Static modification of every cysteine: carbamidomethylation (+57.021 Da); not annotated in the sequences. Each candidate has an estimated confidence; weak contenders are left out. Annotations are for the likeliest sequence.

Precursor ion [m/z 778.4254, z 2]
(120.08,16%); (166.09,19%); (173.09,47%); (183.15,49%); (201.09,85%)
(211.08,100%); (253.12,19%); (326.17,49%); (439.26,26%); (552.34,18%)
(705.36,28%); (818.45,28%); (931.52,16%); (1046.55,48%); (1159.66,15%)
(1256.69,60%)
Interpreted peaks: y6 (705.36), y7 (818.45), y8 (931.52), y9 (1046.55), y10 (1159.66), y11 (1256.69), b2 (201.09), a2 (173.09), EVP internal (326.17), EVPL internal (439.26), PLDLI internal (552.34)
Best hit: AEVPLDLIVEQMAK, probability 99%
Molecular formula: C69H118N16O22S
Calculated mass: 1554.8327 Da
Taxon: Brucella abortus
Residues the ladder does not order: A1-E2, V9-K14

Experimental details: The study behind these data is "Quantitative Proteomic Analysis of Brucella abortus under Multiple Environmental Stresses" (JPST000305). Sample from Brucella abortus. Sample details: strain: 104-M; material: cells. Enzyme used for proteolysis: trypsin. Acquired on Q Exactive.